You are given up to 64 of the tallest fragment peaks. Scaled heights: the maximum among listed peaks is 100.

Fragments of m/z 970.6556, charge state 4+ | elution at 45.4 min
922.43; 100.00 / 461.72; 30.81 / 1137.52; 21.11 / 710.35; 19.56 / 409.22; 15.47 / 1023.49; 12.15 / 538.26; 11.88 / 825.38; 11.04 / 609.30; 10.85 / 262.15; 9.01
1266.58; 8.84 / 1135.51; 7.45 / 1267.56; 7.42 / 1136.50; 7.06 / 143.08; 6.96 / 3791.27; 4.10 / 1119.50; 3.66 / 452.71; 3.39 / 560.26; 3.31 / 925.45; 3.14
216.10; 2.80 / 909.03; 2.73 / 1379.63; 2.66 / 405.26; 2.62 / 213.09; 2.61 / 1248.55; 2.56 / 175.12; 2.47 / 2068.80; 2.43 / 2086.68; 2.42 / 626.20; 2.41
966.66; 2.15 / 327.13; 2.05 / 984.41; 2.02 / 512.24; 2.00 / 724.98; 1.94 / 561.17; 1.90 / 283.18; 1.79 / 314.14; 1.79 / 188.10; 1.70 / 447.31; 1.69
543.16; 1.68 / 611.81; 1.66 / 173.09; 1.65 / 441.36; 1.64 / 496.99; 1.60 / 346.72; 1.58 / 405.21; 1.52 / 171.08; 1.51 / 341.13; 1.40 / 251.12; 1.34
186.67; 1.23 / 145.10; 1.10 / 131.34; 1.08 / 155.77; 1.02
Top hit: [+43.0058]-SEDQGYPDPPNPC[+57.0215]PVGKTADDGC[+57.0215]LENTPDTAEFSR 0.90
Mods: carbamylation on the N-terminus, carbamidomethylation on C13 and carbamidomethylation on C23 | Formula: C160H239N45O64S2 | Theoretical neutral mass: 3878.6272 Da | Precursor error: -8.7 ppm | Bond coverage: 10 of 34 | Source protein: Neuroendocrine protein 7B2 (SCG5, P05408) | Residues: 108-142 | Order not shown by the fragments: S1-E25
Peak annotations:
922.43; 100.00 "y8" / 461.72; 30.81 "y8++" / 1137.52; 21.11 "y10" / 710.35; 19.56 "y6" / 409.22; 15.47 "y3" / 1023.49; 12.15 "y9" / 538.26; 11.88 "y4" / 825.38; 11.04 "y7" / 609.30; 10.85 "y5" / 262.15; 9.01 "y2"
1266.58; 8.84 "?" / 1135.51; 7.45 "?" / 1267.56; 7.42 "?" / 1136.50; 7.06 "?" / 143.08; 6.96 "?" / 3791.27; 4.10 "?" / 1119.50; 3.66 "y10-H2O" / 452.71; 3.39 "y8-H2O++" / 560.26; 3.31 "y10-H2O++" / 925.45; 3.14 "?"
216.10; 2.80 "internal-NT" / 909.03; 2.73 "?" / 1379.63; 2.66 "?" / 405.26; 2.62 "?" / 213.09; 2.61 "internal-PD" / 1248.55; 2.56 "y11-H2O" / 175.12; 2.47 "y1" / 2068.80; 2.43 "?" / 2086.68; 2.42 "?" / 626.20; 2.41 "?"
966.66; 2.15 "?" / 327.13; 2.05 "?" / 984.41; 2.02 "?" / 512.24; 2.00 "y9++" / 724.98; 1.94 "?" / 561.17; 1.90 "?" / 283.18; 1.79 "?" / 314.14; 1.79 "internal-TPD" / 188.10; 1.70 "internal-NT-CO" / 447.31; 1.69 "?"
543.16; 1.68 "?" / 611.81; 1.66 "?" / 173.09; 1.65 "internal-TA" / 441.36; 1.64 "?" / 496.99; 1.60 "?" / 346.72; 1.58 "?" / 405.21; 1.52 "?" / 171.08; 1.51 "?" / 341.13; 1.40 "?" / 251.12; 1.34 "?"
186.67; 1.23 "?" / 145.10; 1.10 "internal-TA-CO" / 131.34; 1.08 "?" / 155.77; 1.02 "?"

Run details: The specimen is from Homo sapiens. Fragment ions were generated by HCD.